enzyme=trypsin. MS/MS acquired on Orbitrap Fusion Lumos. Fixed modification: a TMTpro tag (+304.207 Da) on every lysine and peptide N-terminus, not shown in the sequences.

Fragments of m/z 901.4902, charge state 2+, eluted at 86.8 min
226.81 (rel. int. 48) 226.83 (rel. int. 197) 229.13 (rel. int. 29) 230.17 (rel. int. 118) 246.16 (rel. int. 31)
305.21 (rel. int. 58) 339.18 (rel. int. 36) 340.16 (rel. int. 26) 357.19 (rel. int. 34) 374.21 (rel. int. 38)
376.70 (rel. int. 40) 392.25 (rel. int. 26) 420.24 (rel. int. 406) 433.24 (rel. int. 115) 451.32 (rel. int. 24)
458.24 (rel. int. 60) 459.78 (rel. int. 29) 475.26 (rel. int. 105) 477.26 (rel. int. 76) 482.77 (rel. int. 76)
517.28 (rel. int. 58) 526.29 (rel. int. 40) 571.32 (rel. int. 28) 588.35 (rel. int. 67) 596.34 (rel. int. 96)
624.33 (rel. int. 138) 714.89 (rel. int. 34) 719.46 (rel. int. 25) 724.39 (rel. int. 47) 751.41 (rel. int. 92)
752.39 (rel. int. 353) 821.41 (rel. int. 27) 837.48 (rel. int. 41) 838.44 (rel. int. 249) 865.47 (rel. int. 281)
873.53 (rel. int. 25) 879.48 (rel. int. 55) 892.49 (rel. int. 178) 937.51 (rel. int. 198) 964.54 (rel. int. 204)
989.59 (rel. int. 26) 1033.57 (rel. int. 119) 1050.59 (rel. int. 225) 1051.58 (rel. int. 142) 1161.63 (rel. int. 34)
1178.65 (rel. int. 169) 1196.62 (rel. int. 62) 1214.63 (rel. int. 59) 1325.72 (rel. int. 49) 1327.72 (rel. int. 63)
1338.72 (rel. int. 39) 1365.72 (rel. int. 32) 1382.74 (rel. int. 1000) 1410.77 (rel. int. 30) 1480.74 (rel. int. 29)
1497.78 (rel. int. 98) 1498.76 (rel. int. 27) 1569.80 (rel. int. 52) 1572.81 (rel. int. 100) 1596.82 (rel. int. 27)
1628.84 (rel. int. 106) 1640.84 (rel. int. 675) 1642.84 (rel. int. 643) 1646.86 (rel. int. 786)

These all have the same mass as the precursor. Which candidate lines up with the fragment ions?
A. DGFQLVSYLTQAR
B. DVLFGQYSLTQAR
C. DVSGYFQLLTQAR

Best fit: A

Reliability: 99%
Assigned peaks: 246.16 is y2; 374.21 is y3; 475.26 is y4; 588.35 is y5; 751.41 is y6; 838.44 is y7; 937.51 is y8; 1050.59 is y9; 1178.65 is y10; 1325.72 is y11; 1382.74 is y12; 420.24 is b1; 477.26 is b2; 624.33 is b3; 752.39 is b4; 865.47 is b5; 964.54 is b6; 1051.58 is b7; 1214.63 is b8; 1327.72 is b9; 229.13 is y2-NH3; 357.19 is y3-NH3; 458.24 is y4-NH3; 571.32 is y5-NH3; 821.41 is y7-NH3; 517.28 is y9-NH3^2; 1161.63 is y10-NH3; 1365.72 is y12-NH3; 1033.57 is b7-H2O; 1196.62 is b8-H2O; 1410.77 is b10-H2O; 392.25 is a1; 596.34 is a3; 724.39 is a4; 837.48 is a5; 892.49 is precursor-H2O^2; 305.21 is whole tag